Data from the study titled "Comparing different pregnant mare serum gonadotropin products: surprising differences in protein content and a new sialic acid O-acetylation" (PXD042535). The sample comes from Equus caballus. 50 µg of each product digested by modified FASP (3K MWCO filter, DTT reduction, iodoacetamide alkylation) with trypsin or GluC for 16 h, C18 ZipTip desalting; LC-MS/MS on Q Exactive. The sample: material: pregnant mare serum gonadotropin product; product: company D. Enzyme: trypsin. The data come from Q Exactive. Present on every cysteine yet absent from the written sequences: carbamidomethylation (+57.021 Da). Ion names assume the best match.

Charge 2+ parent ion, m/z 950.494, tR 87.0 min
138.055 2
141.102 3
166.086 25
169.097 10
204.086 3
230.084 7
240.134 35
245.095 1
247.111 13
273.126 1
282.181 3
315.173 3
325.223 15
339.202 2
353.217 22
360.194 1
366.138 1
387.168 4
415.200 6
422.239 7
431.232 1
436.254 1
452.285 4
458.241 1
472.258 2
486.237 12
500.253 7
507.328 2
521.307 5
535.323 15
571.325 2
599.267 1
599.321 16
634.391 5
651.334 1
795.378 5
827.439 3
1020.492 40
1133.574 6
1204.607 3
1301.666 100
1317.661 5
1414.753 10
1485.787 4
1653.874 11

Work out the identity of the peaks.
m/z 141.102: int. PA-CO
m/z 169.097: int. PA
m/z 240.134: int. PAA
m/z 245.095: int. M[Oxidation]P
m/z 247.111: b2
m/z 282.181: int. ALP
m/z 339.202: int. IPQ
m/z 353.217: int. PAAL
m/z 387.168: int. M[Oxidation]PAA
m/z 415.200: b4
m/z 422.239: b5-CH4SO
m/z 436.254: int. IPQP
m/z 458.241: a5
m/z 486.237: b5
m/z 521.307: int. PAALPA
m/z 535.323: b6-CH4SO
m/z 571.325: a6
m/z 599.321: b6
m/z 651.334: y11²⁺
m/z 795.378: y6
m/z 827.439: y15²⁺
m/z 1020.492: y8
m/z 1133.574: y9
m/z 1204.607: y10
m/z 1301.666: y11
m/z 1414.753: y12
m/z 1485.787: y13
m/z 1653.874: y15

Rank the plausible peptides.
1. VM[Oxidation]PAALPAIPQPVCTYR, 0.99

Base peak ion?
m/z 1301.666, ion y11, the last 11 residues (PAIPQPVCTYR), charge 1+.

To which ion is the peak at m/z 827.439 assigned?
The ion at m/z 827.439 is y15²⁺, corresponding to the last 15 residues (PAALPAIPQPVCTYR), charge 2+.

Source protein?
Lutropin/choriogonadotropin subunit beta (LHB, P08751), residues 64 to 80.